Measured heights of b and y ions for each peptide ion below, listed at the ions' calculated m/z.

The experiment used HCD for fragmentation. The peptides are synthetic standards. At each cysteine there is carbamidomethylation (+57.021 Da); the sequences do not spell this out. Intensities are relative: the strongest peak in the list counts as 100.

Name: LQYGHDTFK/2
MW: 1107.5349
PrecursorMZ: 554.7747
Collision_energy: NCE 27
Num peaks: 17
147.113 7 y1
242.150 51 b2
294.181 4 y2
324.161 1 y5++
395.229 6 y3
405.213 2 b3
434.203 9 y7++
498.233 13 y8++
510.256 4 y4
599.294 1 b5
647.315 7 y5
704.336 24 y6
714.321 2 b6
815.368 1 b7
867.400 100 y7
962.437 4 b8
995.458 4 y8

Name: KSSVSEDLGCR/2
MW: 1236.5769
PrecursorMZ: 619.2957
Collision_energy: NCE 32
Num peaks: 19
175.119 12 y1
216.134 18 b2
303.166 6 b3
335.150 2 y2
392.171 13 y3
402.235 9 b4
489.267 2 b5
505.255 62 y4
618.309 3 b6
620.282 24 y5
733.336 15 b7
749.325 19 y6
836.357 88 y7
846.420 2 b8
903.442 1 b9
935.425 23 y8
1022.457 63 y9
1063.472 1 b10
1109.489 100 y10

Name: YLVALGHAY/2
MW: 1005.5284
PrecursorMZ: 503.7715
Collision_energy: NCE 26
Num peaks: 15
182.081 9 y1
253.118 2 y2
277.155 66 b2
365.698 4 y7++
376.223 13 b3
390.177 5 y3
422.240 2 y8++
447.199 15 y4
447.260 5 b4
560.283 20 y5
631.320 53 y6
730.388 100 y7
754.425 1 b7
825.462 3 b8
843.472 9 y8

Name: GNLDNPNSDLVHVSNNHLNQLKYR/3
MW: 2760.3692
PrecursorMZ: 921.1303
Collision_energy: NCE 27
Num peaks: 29
172.072 25 b2
175.119 5 y1
285.156 9 b3
338.182 4 y2
400.183 9 b4
466.277 2 y3
514.226 9 b5
536.307 2 y8++
593.328 2 y9++
693.865 11 y11++
707.420 2 y5
743.400 9 y12++
811.929 22 y13++
821.463 5 y6
861.463 9 y14++
918.005 12 y15++
934.547 4 y7
975.519 9 y16++
1019.035 11 y17++
1071.606 2 y8
1076.056 10 y18++
1124.583 100 y19++
1181.604 22 y20++
1239.118 27 y21++
1295.660 4 y22++
1299.692 1 y10
1386.724 6 y11
1485.792 4 y12
1622.851 4 y13